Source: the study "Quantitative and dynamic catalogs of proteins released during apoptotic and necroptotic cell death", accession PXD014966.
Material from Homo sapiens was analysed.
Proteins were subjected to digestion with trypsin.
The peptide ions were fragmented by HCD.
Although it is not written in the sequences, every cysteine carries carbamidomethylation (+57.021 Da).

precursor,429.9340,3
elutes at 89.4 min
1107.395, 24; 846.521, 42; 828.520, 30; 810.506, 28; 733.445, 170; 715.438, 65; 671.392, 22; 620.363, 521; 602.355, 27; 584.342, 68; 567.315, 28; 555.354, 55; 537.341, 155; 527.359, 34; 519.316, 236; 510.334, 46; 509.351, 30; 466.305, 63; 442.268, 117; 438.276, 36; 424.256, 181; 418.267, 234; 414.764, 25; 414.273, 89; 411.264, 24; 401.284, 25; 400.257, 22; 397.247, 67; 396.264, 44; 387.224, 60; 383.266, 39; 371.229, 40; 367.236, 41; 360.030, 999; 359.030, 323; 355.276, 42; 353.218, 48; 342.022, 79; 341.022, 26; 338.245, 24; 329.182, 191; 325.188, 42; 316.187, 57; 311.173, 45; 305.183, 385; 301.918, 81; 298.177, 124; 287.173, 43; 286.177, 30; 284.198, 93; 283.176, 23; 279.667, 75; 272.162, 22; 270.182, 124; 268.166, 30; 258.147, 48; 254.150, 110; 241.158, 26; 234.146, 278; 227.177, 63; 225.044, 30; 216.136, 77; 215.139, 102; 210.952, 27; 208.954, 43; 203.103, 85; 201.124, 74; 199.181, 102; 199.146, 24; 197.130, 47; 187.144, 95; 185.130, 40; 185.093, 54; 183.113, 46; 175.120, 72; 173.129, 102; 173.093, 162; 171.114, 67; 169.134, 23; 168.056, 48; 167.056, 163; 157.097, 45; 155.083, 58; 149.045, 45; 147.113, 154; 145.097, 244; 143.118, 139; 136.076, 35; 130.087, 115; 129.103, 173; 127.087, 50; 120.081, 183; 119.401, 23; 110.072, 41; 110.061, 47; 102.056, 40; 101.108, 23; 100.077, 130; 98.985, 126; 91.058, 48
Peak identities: {"y1 +K": 147.11, "y2 +S": 234.15, "y3 +A": 305.18, "y4 +I": 418.27, "y5 +T": 519.32, "y6 +T": 620.36, "y7 +I": 733.45, "b2 +AT": 173.09, "b3 +V": 272.16, "b4 +G": 329.18, "b5 +I": 442.27, "b6 +L": 555.35, "y1-H2O": 129.10, "y1-NH3": 130.09, "y2-H2O": 216.14, "y3-H2O": 287.17, "y4-H2O": 400.26, "y4-NH3++": 201.12, "y6-H2O": 602.36, "y7-H2O": 715.44, "y8-H2O": 828.52, "y8-H2O++": 414.76, "b2-H2O": 155.08, "b3-H2O": 254.15, "b4-H2O": 311.17, "b6-H2O": 537.34, "a2": 145.10, "a5": 414.27, "a6": 527.36, "precursor-NH3+++": 424.26, "int GI-CO": 143.12, "int VG": 157.10, "int GI": 171.11, "int TT-H2O": 185.09, "int IA": 185.13, "int IT-CO": 187.14, "int IT-H2O": 197.13, "int IL-CO": 199.18, "int TT": 203.10, "int IT": 215.14, "int IL": 227.18, "int TVG": 258.15, "int TIA-H2O": 268.17, "int VGI": 270.18, "int GIL": 284.20, "int TIA": 286.18, "int ITT-H2O": 298.18, "int ITT": 316.19, "int TVGI": 371.23, "int VGIL": 383.27, "int TTIA": 387.22, "K immonium": 101.11}
Best hit: ATVGILITTIASK
Conf.: firm
Modifications: none
Formula: C58H106N14O18
Mass error: -0.6 ppm
Bond coverage: 11 of 12
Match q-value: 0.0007
Species: Homo sapiens
Measured neutral mass: 1286.780 Da
Residues whose order the peaks leave open: A1-T2